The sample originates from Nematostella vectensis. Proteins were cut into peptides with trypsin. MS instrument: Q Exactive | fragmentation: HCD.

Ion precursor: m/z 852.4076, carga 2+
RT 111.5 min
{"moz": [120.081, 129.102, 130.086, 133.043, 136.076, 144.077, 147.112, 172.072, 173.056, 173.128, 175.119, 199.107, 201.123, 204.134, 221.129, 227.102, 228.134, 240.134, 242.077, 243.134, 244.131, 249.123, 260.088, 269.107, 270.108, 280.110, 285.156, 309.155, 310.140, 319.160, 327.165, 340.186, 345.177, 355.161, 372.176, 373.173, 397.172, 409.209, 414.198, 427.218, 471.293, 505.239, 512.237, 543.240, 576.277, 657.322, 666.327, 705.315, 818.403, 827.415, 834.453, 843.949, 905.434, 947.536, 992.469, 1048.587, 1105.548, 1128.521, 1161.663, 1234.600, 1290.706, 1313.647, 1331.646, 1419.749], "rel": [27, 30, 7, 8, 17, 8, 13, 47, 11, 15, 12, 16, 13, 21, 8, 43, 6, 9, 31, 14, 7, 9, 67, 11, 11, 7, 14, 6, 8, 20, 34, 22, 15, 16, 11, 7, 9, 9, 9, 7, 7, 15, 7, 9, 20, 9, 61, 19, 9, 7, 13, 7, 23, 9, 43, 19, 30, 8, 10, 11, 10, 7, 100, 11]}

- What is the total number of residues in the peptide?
  The peptide has 16 residues.

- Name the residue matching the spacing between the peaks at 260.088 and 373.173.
  The match is leucine or isoleucine (L/I): gap 113.085, residue mass 113.084.

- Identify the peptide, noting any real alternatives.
    GDSLPELSSIEAWDGK [99%]

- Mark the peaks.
  129.102  y1-H2O
130.086  y1-NH3
147.112  y1
173.056  b2
173.128  internal SL-CO
199.107  internal PE-CO
201.123  internal SL
204.134  y2
227.102  internal PE
242.077  b3-H2O
243.134  internal EL
260.088  b3
319.160  y3
340.186  internal LPE
345.177  a4
355.161  b4-H2O
373.173  b4
427.218  internal SLPE
505.239  y4
576.277  y5
657.322  y12-H2O^2
666.327  y12^2
705.315  y6
818.403  y7
905.434  y8
992.469  y9
1105.548  y10
1234.600  y11
1313.647  y12-H2O
1331.646  y12

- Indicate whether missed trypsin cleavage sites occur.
  Count: 0.